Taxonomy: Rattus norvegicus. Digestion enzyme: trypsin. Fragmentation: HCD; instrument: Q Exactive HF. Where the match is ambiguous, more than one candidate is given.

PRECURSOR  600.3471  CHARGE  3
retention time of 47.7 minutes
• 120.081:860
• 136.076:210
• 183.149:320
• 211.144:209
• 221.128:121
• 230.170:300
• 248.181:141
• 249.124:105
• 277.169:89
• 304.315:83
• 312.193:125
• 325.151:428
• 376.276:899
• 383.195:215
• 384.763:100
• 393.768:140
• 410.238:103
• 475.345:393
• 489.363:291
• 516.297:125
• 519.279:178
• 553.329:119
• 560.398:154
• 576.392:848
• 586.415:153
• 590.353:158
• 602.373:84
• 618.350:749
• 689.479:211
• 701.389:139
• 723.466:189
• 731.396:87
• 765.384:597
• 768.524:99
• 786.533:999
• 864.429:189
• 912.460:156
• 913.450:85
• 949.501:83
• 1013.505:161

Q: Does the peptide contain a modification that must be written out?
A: Yes, a TMT 6/10/11-plex tag on the N-terminus, oxidation on M5 and a TMT 6/10/11-plex tag on K12.

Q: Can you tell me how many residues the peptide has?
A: 12 residues in total.

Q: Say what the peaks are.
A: 120.081 is imm F; 183.149 is int(PL-CO); 211.144 is int(PL); 221.128 is int(FT-CO); 230.170 is tag ion; 249.124 is int(FT); 312.193 is int(TPL); 376.276 is y1; 384.763 is y5-H2O^2+; 393.768 is y5^2+; 475.345 is y2; 519.279 is b3; 576.392 is y3; 590.353 is a4; 618.350 is b4; 689.479 is y4; 701.389 is b5-CH4SO; 765.384 is b5; 768.524 is y5-H2O; 786.533 is y5; 912.460 is b6; 949.501 is b7-CH4SO; 1013.505 is b7

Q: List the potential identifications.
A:
1) [TMT6plex]-TMGVM[Oxidation]FTPLTVK[TMT6plex] (99%)

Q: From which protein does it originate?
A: Eukaryotic translation initiation factor 3 subunit F (Eif3f, D4AC36), residues 231 to 242 (shared; other genes: 1).

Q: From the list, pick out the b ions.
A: b3, b4, b5, b6 and b7.

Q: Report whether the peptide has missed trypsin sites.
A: No missed cleavages.

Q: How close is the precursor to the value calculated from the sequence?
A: The calculated value is m/z 600.3452, and the resulting error is +3.1 ppm.